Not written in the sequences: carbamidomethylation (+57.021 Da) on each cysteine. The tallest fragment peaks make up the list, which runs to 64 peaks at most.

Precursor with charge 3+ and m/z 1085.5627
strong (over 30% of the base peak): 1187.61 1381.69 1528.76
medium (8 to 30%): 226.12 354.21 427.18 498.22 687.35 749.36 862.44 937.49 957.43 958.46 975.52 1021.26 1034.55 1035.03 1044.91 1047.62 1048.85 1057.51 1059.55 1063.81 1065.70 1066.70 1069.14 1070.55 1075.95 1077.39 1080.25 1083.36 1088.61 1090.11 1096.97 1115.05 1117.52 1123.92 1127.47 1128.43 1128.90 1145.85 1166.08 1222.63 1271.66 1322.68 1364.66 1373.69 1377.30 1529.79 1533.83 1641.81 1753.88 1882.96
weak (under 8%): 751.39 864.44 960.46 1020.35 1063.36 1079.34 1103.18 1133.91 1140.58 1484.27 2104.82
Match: [-17.0265]-QLSDAISIIGREDFPQKWPDLLTEMVNR
Estimated probability: 0.90
PTMs: cyclisation to pyroglutamate on the N-terminus | Formula: C145H228N38O45S | Monoisotopic mass: 3253.6441 Da | Mass error: +6.8 ppm | Protein match: Exportin-2 (CSE1L, P55060) | Residues: 110-137 | Protein's organism: Homo sapiens | Residues whose order the peaks leave open: Q1-D4, S7-I8, G10-D13, P15-Q16, P19-D20, T23-R28
Ions assigned:
y10	1187.61
b13	1381.69
b14	1528.76
y11	1373.69
b5	498.22
y8	975.52
y15^2	937.49
b4	427.18
y11^2	687.35
y7	862.44
y20^2	1222.63
b13-NH3	1364.66
y22^2	1322.68
int(PQK)	354.21
b16	1753.88
y6	749.36
int(PQ)	226.12
y19^2	1166.08
b20^2	1140.58
y12^2	751.39

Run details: The sample was obtained from Homo sapiens. Sample details: material: cell lysate tryptic digest; method: 1D RP UHPLC-MS/MS, 480 min gradient. Protein digestion was performed with trypsin. Method used for fragmentation: HCD.